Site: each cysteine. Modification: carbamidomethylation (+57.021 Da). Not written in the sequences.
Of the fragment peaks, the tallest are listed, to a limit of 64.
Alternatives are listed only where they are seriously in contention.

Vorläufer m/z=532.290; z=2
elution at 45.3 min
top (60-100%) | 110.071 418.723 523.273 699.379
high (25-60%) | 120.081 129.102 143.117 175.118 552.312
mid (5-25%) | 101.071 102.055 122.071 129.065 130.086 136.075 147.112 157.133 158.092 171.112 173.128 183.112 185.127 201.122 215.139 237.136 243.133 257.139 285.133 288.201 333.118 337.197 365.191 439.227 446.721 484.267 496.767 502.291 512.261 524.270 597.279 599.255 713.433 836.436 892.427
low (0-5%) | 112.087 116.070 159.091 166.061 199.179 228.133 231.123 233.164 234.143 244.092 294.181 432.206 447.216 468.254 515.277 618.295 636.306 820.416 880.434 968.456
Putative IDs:
#1 AGVHFIYTR (0.99)
Mods: none
Molecular formula: C50H74N14O12
Explained intensity: 53%
Backbone bonds with an ion: 7 of 8
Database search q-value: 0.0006
Observed mass: 1062.565 Da
Order not fixed by the main ion series: Y7-T8
Labelled peaks: y1 (175.118), y3 (439.227), y4 (552.312), y5 (699.379), y6 (836.436), y6++ (418.723), y7++ (468.254), y8++ (496.767), b2 (129.065), b3 (228.133), b4 (365.191), b5 (512.261), y1-NH3 (158.092), a2 (101.071), a4 (337.197), a5 (484.267), int. VH (237.136), int. HF-CO (257.139), int. HF (285.133), immonium H (110.071), immonium R-NH3 (112.087), immonium F (120.081), immonium Y (136.075)

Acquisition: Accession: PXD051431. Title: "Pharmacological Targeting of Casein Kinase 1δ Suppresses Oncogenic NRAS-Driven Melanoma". Sampled organism(s): Homo sapiens. The study asks how oncogenic NRAS Q61 mutants are stabilised in melanoma and identifies CK1δ and the deubiquitinase USP46 as regulators. Tandem affinity purification coupled to mass spectrometry was used to find interactors of FLAG-S-tagged NRAS Q61R and USP46, compared with an empty vector control, in melanoma cells. Digestion: trypsin. Acquisition: HCD on Q Exactive.